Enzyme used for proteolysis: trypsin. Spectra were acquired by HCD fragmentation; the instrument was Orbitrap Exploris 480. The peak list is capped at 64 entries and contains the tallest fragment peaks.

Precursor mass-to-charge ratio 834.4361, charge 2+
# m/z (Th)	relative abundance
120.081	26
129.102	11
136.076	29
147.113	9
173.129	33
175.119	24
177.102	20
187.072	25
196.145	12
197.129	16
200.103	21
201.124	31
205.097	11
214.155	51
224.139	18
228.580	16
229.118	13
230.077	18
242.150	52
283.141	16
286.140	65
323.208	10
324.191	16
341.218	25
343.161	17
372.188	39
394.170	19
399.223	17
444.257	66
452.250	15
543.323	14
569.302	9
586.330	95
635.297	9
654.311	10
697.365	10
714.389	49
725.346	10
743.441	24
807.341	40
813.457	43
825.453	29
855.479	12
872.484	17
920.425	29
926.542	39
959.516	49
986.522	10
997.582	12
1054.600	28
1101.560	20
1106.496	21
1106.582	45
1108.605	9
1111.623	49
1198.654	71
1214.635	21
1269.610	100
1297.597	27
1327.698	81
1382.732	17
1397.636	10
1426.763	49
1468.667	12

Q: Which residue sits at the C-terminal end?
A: It is arginine (R).

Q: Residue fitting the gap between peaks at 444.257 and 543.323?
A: They sit 99.066 apart, and that matches valine (V) (residue mass 99.068).

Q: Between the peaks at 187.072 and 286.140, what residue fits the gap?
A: A residue mass of 99.068, that of valine (V), matches the observed gap of 99.068.

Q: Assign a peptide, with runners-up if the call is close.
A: DAVLYFSESLVPTAR (confidence 0.99)

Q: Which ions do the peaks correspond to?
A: 120.081 = immonium F; 136.076 = immonium Y; 175.119 = y1; 187.072 = b2; 286.140 = b3; 399.223 = b4; 444.257 = y4; 543.323 = y5; 743.441 = y7; 872.484 = y8; 959.516 = y9; 1106.582 = y10; 1382.732 = y12

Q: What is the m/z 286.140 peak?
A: m/z 286.140, ion b3, the first 3 residues (DAV), charge 1+.